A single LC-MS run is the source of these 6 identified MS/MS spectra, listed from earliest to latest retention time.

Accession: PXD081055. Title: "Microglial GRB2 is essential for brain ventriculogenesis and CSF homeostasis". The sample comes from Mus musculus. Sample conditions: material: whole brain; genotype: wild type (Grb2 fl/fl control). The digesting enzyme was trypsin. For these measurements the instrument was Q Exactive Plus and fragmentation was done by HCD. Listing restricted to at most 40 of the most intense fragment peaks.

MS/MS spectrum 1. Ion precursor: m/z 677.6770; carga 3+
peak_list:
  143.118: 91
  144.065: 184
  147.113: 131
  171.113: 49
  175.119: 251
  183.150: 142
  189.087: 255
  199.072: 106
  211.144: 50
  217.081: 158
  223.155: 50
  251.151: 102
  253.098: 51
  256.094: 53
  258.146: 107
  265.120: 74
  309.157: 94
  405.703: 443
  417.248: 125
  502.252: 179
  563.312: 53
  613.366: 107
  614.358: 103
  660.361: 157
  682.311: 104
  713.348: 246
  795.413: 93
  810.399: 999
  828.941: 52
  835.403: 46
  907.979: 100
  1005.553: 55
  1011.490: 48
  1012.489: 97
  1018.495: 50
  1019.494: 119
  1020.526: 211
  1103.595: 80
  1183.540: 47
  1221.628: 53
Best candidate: DTGTLNHGSKPLPPNPEEK (probable, 90%)
Error: +1.1 ppm | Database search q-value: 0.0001 | Order not fixed by the main ion series: D1-T2, G3-T4, L5-K10, P11-L12, P14-N15, P16-E18
Matched peaks: 147.113 y1; 183.150 int(PL-CO); 189.087 a2; 199.072 b2-H2O; 211.144 int(PL); 217.081 b2; 256.094 b3-H2O; 258.146 y2-H2O; 309.157 int(PPN); 405.703 y7²⁺; 502.252 y4; 713.348 y6; 810.399 y7; 828.941 y15²⁺; 907.979 y17²⁺; 1011.490 b10; 1020.526 y9; 1221.628 b12

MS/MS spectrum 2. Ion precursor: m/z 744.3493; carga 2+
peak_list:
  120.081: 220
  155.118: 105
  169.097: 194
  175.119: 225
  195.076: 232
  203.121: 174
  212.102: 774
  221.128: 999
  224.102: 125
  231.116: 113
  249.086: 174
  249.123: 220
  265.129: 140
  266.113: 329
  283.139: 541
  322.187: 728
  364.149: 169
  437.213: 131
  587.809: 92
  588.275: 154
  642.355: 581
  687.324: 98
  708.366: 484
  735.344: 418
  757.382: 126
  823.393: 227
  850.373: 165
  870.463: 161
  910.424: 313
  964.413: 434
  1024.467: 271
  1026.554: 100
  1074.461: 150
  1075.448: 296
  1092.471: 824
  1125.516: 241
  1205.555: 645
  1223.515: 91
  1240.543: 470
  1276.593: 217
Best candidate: NPAIQNDFSYYR (secure, 99%)
Error: -0.0 ppm | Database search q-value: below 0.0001 | Order not fixed by the main ion series: S9-Y11
Matched peaks: 120.081 immonium F; 169.097 int(PA); 175.119 y1; 195.076 b2-NH3; 212.102 b2; 265.129 b3-H2O; 266.113 b3-NH3; 283.139 b3; 588.275 y4; 687.324 y11²⁺; 735.344 y5; 850.373 y6; 964.413 y7; 1074.461 y8-H2O; 1075.448 y8-NH3; 1092.471 y8; 1205.555 y9; 1276.593 y10
Looks chimeric with: TFDTNSDGTIDFR (2+, m/z 744.83): 249.123 b2; 322.187 y2; 364.149 b3; 437.213 y3; 708.366 y6; 823.393 y7; 910.424 y8; 1024.467 y9; 1125.516 y10; 1240.543 y11

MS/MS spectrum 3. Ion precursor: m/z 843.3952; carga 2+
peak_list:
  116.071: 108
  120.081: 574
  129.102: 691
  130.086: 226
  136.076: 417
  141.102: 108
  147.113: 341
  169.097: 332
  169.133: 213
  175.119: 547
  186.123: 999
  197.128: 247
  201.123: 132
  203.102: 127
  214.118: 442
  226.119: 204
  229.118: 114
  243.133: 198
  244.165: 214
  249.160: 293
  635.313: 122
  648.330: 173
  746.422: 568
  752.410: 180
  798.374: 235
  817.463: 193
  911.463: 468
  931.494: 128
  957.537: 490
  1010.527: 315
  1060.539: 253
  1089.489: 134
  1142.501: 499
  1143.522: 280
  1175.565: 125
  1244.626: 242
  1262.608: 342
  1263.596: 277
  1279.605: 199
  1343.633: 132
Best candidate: YLM[Oxidation]SDENAPVFLDR (secure, 99%)
Error: -0.5 ppm | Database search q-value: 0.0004 | Order not fixed by the main ion series: Y1-M3, P9-D13
Matched peaks: 120.081 immonium F; 136.076 immonium Y; 175.119 y1; 249.160 a2; 746.422 y6; 817.463 y7; 931.494 y8; 1060.539 y9; 1175.565 y10; 1262.608 y11

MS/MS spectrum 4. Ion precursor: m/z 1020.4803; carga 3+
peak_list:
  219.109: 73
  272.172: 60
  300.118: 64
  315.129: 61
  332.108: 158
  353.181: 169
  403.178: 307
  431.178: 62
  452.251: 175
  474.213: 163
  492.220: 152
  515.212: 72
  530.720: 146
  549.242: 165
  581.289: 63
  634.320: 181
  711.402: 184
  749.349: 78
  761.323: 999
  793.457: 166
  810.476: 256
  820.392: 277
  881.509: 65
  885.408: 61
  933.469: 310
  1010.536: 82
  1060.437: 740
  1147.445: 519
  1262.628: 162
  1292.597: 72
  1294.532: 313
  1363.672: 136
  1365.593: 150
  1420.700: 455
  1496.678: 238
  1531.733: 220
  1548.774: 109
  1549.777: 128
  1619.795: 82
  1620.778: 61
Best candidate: QQLVELVAEQADLEQAFSPSDPDC[Carbamidomethyl]VDR (probable, 90%)
Error: +0.0 ppm | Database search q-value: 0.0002 | Order not fixed by the main ion series: Q1-L6, Q10-A16, F17-S18, P19-D21, P22-D23, C24-R27
Matched peaks: 300.118 int(PSD); 315.129 int(QAD); 353.181 b3-NH3; 452.251 b4-NH3; 530.720 y9²⁺; 549.242 y4; 581.289 b5-NH3; 711.402 b6; 761.323 y6; 810.476 b7; 881.509 b8; 1010.536 b9; 1060.437 y9; 1294.532 y11; 1548.774 b14-H2O; 1549.777 b14-NH3

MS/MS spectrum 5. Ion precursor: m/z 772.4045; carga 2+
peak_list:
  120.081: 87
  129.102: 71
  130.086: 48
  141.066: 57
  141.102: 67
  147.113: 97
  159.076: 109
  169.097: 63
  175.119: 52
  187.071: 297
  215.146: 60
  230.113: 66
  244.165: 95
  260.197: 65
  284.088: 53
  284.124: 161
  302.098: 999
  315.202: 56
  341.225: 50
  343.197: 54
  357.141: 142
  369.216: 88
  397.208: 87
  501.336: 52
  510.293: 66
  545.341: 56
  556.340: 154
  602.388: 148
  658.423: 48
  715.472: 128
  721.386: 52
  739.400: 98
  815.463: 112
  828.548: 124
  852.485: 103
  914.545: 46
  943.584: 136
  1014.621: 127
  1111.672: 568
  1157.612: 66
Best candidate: GEDMPADILTQILK (secure, 99%)
Error: -1.2 ppm | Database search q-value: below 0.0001 | Order not fixed by the main ion series: G1-E2, Q11-I12
Matched peaks: 129.102 y1-H2O; 130.086 y1-NH3; 141.102 int(PA-CO); 147.113 y1; 159.076 a2; 169.097 int(PA); 187.071 b2; 230.113 int(TQ); 260.197 y2; 284.088 b3-H2O; 284.124 int(PAD); 302.098 b3; 343.197 int(LTQ); 397.208 int(PADI); 501.336 y4; 510.293 int(PADIL); 556.340 y10²⁺; 602.388 y5; 715.472 y6; 828.548 y7; 943.584 y8; 1014.621 y9; 1111.672 y10

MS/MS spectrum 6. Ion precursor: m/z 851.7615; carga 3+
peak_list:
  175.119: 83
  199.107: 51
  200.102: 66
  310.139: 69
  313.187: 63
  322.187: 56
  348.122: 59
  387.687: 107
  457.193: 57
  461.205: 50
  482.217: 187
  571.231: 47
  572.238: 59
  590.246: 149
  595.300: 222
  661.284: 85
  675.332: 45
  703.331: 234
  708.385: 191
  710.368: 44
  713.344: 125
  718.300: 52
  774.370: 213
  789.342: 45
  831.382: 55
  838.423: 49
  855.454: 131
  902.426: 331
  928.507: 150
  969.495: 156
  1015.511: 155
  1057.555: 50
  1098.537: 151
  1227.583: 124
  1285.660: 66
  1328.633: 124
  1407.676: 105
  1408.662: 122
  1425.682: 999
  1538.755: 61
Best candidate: IEM[Oxidation]AELAQILPTEENFLLC[Carbamidomethyl]FR (secure, 99%)
Error: -1.1 ppm | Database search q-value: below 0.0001 | Order not fixed by the main ion series: I1-A4
Matched peaks: 175.119 y1; 199.107 int(PT); 200.102 int(AQ); 313.187 int(LAQ); 322.187 y2; 348.122 int(EM[Oxidation]A); 457.193 int(PTEE); 461.205 b4; 482.217 y3; 571.231 int(PTEEN); 572.238 b5-H2O; 590.246 b5; 595.300 y4; 675.332 a6; 703.331 b6; 708.385 y5; 710.368 b7-CH4SO; 713.344 y11²⁺; 718.300 int(PTEENF); 774.370 b7; 838.423 y6-NH3; 855.454 y6; 902.426 b8; 969.495 y7; 1015.511 b9; 1098.537 y8; 1227.583 y9; 1328.633 y10; 1407.676 y11-H2O; 1408.662 y11-NH3; 1425.682 y11; 1538.755 y12